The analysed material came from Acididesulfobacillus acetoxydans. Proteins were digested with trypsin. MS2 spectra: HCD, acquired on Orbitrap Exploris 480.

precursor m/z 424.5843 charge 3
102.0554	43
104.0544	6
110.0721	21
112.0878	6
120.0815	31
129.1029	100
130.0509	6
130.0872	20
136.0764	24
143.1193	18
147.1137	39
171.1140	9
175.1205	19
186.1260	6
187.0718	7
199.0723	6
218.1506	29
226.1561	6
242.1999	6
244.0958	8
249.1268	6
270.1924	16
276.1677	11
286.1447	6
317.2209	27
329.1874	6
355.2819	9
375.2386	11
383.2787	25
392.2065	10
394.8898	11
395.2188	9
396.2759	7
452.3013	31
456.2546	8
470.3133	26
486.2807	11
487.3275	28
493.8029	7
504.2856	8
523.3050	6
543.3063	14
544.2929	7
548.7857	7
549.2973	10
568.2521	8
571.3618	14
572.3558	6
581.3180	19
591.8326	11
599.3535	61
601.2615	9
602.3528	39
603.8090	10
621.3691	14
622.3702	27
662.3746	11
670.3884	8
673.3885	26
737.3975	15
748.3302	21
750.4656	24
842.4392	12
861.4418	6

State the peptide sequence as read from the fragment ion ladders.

The precursor appears at m/z 424.5843 with charge 3+; its neutral mass is 1270.731 Da.

y ladder as read from the C-terminus, with water plus a proton (19.018) as the base:
y1 147.1137: +128.0959 = K
y2 218.1506: +71.0369 = A
y3 317.2209: +99.0703 = V
y5 487.3275: +170.1066 = maybe A + V, or G + L/I; order not shown
y6 602.3528: +115.0253 = D
y7 673.3885: +71.0357 = A
Difference between MH+ and the last y ion: 598.35 = a gap, left open

The b series goes from the N-terminus, and its starting value is a proton (1.007):
b2 270.1924: +269.1851 = maybe L/I + R; order not shown
b3 383.2787: +113.0863 = L/I
b4 470.3133: +87.0346 = S
b5 599.3535: +129.0402 = E
b6 670.3884: +71.0349 = A
b8 842.4392: +172.0508 = maybe D + G; order not shown

The complement of y 487.3275 lies 57.02 from b 842.4392: G
The complement of y 317.2209 lies 113.09 from b 842.4392: L/I

Reading, N- to C-terminus: [gap 269.1851]LSEADGLVAK (unresolved stretches are given as masses). Leu and Ile weigh the same, so both are written L.

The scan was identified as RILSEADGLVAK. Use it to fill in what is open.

The gap of 269.1851 is RI, calculated 269.185.
Total: 1270.725 Da calculated, 1270.731 Da from the precursor.

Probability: 99%
Fragment annotation:
- y1-H2O, 129.10
- b5, 599.35
- E immonium, 102.06
- y6, 602.35
- y1, 147.11
- b4-H2O, 452.30
- y2, 218.15
- y5, 487.33
- y3, 317.22
- y7, 673.39
- b4, 470.31
- b3, 383.28
- y1-NH3, 130.09
- b2, 270.19
- a5, 571.36
- b8, 842.44
- a3, 355.28
- b6, 670.39
- ADG internal, 244.10
- a2, 242.20
- R-NH3 immonium, 112.09